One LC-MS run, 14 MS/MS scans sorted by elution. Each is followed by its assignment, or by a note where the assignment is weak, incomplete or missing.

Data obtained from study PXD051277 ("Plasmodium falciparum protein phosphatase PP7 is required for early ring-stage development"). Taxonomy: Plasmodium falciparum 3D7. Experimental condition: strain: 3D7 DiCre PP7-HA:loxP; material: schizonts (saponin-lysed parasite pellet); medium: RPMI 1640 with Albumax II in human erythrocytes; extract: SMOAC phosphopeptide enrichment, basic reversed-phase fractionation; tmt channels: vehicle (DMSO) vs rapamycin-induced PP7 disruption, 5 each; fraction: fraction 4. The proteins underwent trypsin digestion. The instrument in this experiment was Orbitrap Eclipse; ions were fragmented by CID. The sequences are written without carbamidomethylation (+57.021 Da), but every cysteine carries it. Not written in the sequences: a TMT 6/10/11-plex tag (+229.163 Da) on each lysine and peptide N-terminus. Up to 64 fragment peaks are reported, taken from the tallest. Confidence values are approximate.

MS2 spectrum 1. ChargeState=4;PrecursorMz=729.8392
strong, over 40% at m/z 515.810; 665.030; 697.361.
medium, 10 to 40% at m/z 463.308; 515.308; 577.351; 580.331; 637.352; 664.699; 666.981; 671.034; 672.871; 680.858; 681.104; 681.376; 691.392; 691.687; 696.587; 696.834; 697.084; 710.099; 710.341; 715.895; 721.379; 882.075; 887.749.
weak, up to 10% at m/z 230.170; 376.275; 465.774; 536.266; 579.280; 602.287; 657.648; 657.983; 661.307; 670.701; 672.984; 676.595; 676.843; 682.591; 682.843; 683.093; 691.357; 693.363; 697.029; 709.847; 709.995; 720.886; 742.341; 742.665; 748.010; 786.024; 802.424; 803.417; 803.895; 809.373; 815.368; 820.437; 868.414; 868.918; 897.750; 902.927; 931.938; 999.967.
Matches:
1. NREGCCNKEES[Phospho]GHENNSK, probability 0.90
Fragment annotation:
230.17  tag ion
376.28  y1
463.31  y2
536.27  b9(3+)
577.35  y3
579.28  b10(3+)
691.39  y4
802.42  y5-H2O
803.42  y5-NH3
803.90  b9(2+)
820.44  y5
868.41  b10(2+)
868.92  b10(2+) 13C
902.93  b11-H3PO4(2+)
999.97  b13-H3PO4(2+)

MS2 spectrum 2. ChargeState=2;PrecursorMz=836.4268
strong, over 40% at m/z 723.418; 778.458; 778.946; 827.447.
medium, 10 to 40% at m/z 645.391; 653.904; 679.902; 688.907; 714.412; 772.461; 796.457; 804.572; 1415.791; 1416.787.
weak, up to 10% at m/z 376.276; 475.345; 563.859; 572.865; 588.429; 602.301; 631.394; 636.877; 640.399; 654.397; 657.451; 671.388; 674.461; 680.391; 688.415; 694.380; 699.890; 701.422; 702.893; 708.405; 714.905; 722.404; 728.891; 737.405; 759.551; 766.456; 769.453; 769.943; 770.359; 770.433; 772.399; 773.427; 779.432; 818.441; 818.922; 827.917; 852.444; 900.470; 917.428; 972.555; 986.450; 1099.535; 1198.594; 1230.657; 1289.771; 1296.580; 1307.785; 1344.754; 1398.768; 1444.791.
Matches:
1. NSNGNSNS[Phospho]IVK, probability 0.90
Fragment annotation:
376.28  y1
475.35  y2
588.43  y3
657.45  y4-H3PO4
827.92  precursor-NH3(2+)
852.44  y5-NH3
917.43  b7
986.45  b8-H3PO4
1099.54  b9-H3PO4
1198.59  b10-H3PO4
1230.66  y10-H3PO4
1296.58  b10

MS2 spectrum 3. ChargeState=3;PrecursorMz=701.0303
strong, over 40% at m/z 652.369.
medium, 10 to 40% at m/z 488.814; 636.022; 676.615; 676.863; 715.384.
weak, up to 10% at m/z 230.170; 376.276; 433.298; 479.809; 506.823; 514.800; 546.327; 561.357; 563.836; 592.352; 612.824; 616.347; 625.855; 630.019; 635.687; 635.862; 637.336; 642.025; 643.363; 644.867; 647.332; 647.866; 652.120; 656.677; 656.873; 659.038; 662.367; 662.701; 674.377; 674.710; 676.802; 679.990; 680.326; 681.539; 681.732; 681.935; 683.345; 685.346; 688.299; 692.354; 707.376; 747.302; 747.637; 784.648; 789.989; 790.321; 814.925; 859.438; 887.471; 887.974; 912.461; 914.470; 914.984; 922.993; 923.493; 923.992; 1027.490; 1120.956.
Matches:
1. EQIDQS[Phospho]DKENK, probability 0.90
Fragment annotation:
230.17  tag ion
376.28  y1
479.81  y4-H2O(2+)
488.81  y4(2+)
546.33  y5(2+)
644.87  y7-H3PO4(2+)
685.35  y7-NH3(2+)
715.38  b4
912.46  b6-H3PO4
1027.49  b7-H3PO4

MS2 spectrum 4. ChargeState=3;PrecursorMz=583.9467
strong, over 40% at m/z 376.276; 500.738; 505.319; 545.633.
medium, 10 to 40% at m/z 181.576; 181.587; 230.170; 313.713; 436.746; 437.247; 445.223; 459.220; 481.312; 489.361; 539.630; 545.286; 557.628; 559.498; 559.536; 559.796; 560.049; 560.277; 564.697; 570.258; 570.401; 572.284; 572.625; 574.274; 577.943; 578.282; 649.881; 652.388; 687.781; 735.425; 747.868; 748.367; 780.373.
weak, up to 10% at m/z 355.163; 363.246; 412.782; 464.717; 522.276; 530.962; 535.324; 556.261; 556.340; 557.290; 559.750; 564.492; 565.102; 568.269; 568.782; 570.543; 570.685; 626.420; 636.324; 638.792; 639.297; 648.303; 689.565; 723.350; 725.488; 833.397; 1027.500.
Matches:
1. YENSGHT[Phospho]FEK, probability 0.99
Fragment annotation:
230.17  tag ion
376.28  y1
436.75  y5-H3PO4(2+)
459.22  b6(2+)
500.74  b7-H3PO4(2+)
505.32  y2
522.28  b2
574.27  b8-H3PO4(2+)
577.94  precursor-H2O(3+)
636.32  b3
638.79  b9-H3PO4(2+)
639.30  b9-H3PO4(2+) 13C
652.39  y3
687.78  b9(2+)
723.35  b4
735.43  y4-H3PO4
780.37  b5
833.40  y4

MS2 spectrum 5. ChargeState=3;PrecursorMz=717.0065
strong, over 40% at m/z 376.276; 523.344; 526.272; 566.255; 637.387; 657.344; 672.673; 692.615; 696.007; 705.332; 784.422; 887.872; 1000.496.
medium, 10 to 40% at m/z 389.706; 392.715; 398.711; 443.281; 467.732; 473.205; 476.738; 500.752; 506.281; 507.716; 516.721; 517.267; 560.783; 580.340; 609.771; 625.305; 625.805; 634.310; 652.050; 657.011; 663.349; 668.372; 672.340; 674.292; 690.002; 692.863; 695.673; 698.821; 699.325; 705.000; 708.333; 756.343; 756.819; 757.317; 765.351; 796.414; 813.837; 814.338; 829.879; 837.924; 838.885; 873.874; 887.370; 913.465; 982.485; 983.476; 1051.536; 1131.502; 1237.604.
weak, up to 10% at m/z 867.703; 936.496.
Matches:
1. NVHSES[Phospho]SVSEM[Oxidation]NFK, probability 0.60
2. NVHSESS[Phospho]VSEM[Oxidation]NFK, probability 0.25
3. NVHS[Phospho]ESSVSEM[Oxidation]NFK, probability 0.10
Fragment annotation, taking the likeliest candidate:
376.28  y1
389.71  b5-H2O(2+)
392.72  y4(2+)
398.71  b5(2+)
443.28  b2
473.21  b6-H2O(2+)
476.74  b7-H3PO4(2+)
500.75  y6(2+)
516.72  b7-H2O(2+)
523.34  y2
526.27  b8-H3PO4(2+)
566.26  b8-H2O(2+)
580.34  b3
609.77  b9-H2O(2+)
634.31  b10-H3PO4(2+)
637.39  y3
674.29  b10-H2O(2+)
695.67  precursor-CH4SO(3+)
696.01  precursor-CH4SO(3+) 13C
756.82  b11(2+)
757.32  b11(2+) 13C
784.42  y4
796.41  b5
813.84  b12(2+)
814.34  b12(2+) 13C
887.37  b13(2+)
887.87  b13(2+) 13C
913.47  y5
936.50  y6-CH4SO
982.49  y6-H2O
983.48  y6-NH3
1000.50  y6
1051.54  b8-H3PO4
1131.50  b8-H2O

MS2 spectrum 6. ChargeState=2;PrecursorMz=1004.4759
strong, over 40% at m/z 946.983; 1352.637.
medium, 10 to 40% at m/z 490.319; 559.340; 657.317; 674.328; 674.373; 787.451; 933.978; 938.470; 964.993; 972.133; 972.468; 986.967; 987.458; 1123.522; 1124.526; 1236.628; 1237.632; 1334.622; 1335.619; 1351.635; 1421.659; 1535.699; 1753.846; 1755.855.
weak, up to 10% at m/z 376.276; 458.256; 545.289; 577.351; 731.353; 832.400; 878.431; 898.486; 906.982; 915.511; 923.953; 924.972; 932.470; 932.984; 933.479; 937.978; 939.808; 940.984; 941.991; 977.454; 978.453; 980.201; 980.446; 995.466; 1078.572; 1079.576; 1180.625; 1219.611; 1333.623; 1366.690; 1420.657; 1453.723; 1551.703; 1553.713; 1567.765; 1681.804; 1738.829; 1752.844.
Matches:
1. NNSEGTYQLDS[Phospho]NK, probability 0.99
Fragment annotation:
376.28  y1
458.26  b2
490.32  y2
545.29  b3
559.34  y3-H3PO4
657.32  y3
674.33  b4
674.37  y4-H3PO4
731.35  b5
787.45  y5-H3PO4
832.40  b6
915.51  y6-H3PO4
977.45  b7-H2O
995.47  b7
1078.57  y7-H3PO4
1123.52  b8
1333.62  b10-H2O
1334.62  y9
1335.62  y9 13C
1351.64  b10
1420.66  b11-H3PO4

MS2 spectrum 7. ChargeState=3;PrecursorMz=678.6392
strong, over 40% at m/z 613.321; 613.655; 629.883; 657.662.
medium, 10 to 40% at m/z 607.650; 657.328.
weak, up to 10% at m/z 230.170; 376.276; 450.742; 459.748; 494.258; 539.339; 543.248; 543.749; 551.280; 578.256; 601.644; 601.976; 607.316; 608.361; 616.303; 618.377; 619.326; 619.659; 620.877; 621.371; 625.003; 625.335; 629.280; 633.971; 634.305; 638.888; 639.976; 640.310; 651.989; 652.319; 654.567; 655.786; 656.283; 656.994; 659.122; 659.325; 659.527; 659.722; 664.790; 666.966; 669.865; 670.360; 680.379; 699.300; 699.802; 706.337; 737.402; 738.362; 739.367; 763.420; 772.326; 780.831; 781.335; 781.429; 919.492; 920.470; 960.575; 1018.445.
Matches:
1. YSSLTHS[Phospho]NES[Phospho]YK, probability 0.90
Fragment annotation:
230.17  tag ion
376.28  y1
450.74  b6-H2O(2+)
459.75  b6(2+)
494.26  b7-H3PO4(2+)
539.34  y2
543.25  b7(2+)
543.75  b7(2+) 13C
551.28  b8-H3PO4(2+)
578.26  y7-H3PO4(2+)
608.36  y3-H3PO4
655.79  b9-H2O(2+)
656.28  b9-NH3(2+)
664.79  b9(2+)
680.38  b4
699.30  b10-H3PO4(2+)
699.80  b10-H3PO4(2+) 13C
706.34  y3
737.40  y4-H3PO4
763.42  b5-H2O
780.83  b11-H3PO4(2+)
781.34  b11-H3PO4(2+) 13C
781.43  b5
1018.45  y6-H3PO4

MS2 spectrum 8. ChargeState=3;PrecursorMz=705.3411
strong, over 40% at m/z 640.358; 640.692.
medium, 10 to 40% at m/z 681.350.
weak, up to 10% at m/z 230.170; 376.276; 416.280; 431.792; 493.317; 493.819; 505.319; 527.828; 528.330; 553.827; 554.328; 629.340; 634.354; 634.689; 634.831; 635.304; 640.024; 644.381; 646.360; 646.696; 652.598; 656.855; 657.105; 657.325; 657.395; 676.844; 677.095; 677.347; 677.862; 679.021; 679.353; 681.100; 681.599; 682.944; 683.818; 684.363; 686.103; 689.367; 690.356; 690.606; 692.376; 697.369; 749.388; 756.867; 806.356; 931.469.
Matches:
1. IMAT[Phospho]S[Phospho]DEDEKK, probability 0.55
2. anything else, probability 0.45
Fragment annotation:
230.17  tag ion
376.28  y1
431.79  y3(2+)
553.83  y5(2+)

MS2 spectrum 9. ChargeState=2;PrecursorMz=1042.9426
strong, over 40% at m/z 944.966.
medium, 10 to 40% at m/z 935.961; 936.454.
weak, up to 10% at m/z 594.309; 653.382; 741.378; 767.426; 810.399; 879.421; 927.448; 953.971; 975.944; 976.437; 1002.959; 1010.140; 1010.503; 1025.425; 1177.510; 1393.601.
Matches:
1. NSYFS[Phospho]S[Phospho]NENYNK, probability 0.90
Fragment annotation:
594.31  b3
653.38  y3
741.38  b4
767.43  y4
810.40  b5-H3PO4
1010.50  y6
1177.51  y7
1393.60  y9-H3PO4

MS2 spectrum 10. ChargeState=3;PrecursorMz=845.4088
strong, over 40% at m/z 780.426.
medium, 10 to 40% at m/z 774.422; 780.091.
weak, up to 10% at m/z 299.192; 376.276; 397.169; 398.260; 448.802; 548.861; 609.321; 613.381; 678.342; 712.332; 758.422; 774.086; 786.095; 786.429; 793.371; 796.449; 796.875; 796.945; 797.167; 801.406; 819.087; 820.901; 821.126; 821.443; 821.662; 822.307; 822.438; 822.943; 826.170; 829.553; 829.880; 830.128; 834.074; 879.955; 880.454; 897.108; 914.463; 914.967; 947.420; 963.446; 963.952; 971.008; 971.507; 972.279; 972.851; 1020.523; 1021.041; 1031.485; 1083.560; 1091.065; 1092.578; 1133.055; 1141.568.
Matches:
1. S[Phospho]VIS[Phospho]DECEESIYKK, probability 0.90
Fragment annotation:
376.28  y1
397.17  b1
398.26  b2-H3PO4
448.80  y3(2+)
548.86  y5(2+)
609.32  b3
613.38  y6(2+)
678.34  b4-H3PO4
793.37  b5-H3PO4
822.44  y9(2+)
822.94  y9(2+) 13C
879.96  y10(2+)
880.45  y10(2+) 13C
914.46  y11-H3PO4(2+)
914.97  y11-H3PO4(2+) 13C
963.45  y11(2+)
963.95  y11(2+) 13C
971.01  y12-H3PO4(2+)
971.51  y12-H3PO4(2+) 13C

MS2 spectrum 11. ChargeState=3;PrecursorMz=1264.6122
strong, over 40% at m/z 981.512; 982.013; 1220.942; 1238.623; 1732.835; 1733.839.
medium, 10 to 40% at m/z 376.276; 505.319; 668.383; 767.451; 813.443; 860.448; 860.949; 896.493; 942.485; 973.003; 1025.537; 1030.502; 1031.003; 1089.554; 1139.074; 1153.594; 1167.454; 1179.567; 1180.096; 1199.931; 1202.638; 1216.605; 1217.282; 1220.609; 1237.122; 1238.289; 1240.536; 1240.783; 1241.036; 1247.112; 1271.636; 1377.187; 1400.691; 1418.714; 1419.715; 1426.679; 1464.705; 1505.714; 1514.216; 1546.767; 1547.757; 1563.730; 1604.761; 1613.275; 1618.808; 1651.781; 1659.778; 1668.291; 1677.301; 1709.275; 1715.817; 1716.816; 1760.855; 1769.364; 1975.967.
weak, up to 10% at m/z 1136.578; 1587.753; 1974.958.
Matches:
1. IQNNNEFISEQADIENIRNS[Phospho]QEEVYEK, probability 0.99
Fragment annotation:
376.28  y1
505.32  y2
668.38  y3
767.45  y4
813.44  b5
860.45  y12-H3PO4(2+)
860.95  y12-H3PO4(2+) 13C
896.49  y5
942.49  b6
981.51  y14-H3PO4(2+)
982.01  y14-H3PO4(2+) 13C
1025.54  y6
1030.50  y14(2+)
1031.00  y14(2+) 13C
1089.55  b7
1136.58  y7-NH3
1153.59  y7
1202.64  b8
1400.69  b10-H2O
1418.71  b10
1419.72  b10 13C
1546.77  b11
1547.76  b11 13C
1659.78  b26-H3PO4(2+)
1715.82  b13-NH3
1716.82  b13-NH3 13C
1732.84  b13
1733.84  b13 13C
1974.96  b15
1975.97  b15 13C

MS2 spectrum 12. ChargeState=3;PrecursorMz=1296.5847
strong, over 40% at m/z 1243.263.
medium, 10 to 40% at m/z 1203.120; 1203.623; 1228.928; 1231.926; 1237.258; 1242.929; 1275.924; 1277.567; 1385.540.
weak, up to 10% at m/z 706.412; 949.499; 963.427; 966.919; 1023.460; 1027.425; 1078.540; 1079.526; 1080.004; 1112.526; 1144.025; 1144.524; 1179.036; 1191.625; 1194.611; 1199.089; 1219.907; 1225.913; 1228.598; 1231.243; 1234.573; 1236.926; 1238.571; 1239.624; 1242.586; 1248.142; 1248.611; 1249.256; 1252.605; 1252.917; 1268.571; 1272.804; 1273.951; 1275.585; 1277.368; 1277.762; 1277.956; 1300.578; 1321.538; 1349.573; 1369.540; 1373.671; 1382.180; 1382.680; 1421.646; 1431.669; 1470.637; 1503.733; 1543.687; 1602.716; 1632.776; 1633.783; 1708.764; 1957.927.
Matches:
1. EEM[Oxidation]NYDENDNRYILLES[Phospho]QDIENECGLK, probability 0.90
Fragment annotation:
706.41  y4
949.50  y6
963.43  b6-CH4SO
1027.43  b6
1078.54  y7
1144.03  b16(2+)
1144.52  b16(2+) 13C
1191.63  y8
1203.12  y18-H3PO4(2+)
1203.62  y18-H3PO4(2+) 13C
1321.54  b9-CH4SO
1382.18  y21-H3PO4(2+)
1382.68  y21-H3PO4(2+) 13C
1385.54  b9
1503.73  y11-H3PO4
1632.78  y12-H3PO4
1633.78  y12-H3PO4 13C

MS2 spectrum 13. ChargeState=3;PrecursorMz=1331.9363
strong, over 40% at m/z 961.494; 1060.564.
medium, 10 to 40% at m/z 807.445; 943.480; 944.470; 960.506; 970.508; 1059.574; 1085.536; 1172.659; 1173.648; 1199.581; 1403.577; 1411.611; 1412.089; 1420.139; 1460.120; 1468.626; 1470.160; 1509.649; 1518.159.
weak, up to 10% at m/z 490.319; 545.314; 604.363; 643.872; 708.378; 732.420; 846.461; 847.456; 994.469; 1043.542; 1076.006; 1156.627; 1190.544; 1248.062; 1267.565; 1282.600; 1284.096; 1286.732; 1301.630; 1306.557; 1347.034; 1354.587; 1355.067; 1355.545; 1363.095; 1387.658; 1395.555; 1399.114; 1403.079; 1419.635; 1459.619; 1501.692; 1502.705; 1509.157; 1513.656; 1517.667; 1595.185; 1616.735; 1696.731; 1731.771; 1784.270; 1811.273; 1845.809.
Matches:
1. SIDYVYDNTSNDNNYFT[Phospho]DEELLVNNQNNK, probability 0.80
2. SIDYVYDNTSNDNNY[Phospho]FTDEELLVNNQNNK, probability 0.15
Fragment annotation, taking the likeliest candidate:
490.32  y2
545.31  b3
604.36  y3
708.38  b4
732.42  y4
807.45  b5
846.46  y5
943.48  y6-NH3
960.51  y6
970.51  b6
1059.57  y7
1085.54  b7
1172.66  y8
1199.58  b8
1387.66  b10
1501.69  b11
1502.71  b11 13C
1616.74  b12

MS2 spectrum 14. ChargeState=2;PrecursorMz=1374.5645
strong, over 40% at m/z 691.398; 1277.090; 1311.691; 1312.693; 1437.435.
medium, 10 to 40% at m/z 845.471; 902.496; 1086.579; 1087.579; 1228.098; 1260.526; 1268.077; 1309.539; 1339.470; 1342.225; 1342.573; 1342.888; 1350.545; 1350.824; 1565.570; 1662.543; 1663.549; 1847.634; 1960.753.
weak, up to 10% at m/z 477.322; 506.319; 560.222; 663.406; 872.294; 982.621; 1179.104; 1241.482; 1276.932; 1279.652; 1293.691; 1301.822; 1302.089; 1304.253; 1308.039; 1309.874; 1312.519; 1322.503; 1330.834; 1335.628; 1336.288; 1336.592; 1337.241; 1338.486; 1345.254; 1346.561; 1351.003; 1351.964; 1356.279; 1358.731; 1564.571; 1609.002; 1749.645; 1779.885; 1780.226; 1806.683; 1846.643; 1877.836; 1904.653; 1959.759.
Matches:
1. LYGQPGGPSPQPS[Phospho]GDEDVDS[Phospho]DEL, probability 0.90
Fragment annotation:
506.32  b2
560.22  y5-H3PO4
663.41  a4
691.40  b4
845.47  b6
872.29  y7
902.50  b7
1086.58  b9
1087.58  b9 13C
1293.69  b11-H2O
1311.69  b11
1312.69  b11 13C
1339.47  y12-H3PO4
1437.44  y12
1564.57  y14-H3PO4
1565.57  y14-H3PO4 13C
1662.54  y14
1663.55  y14 13C
1846.64  y16
1847.63  y16 13C
1959.76  y19-H3PO4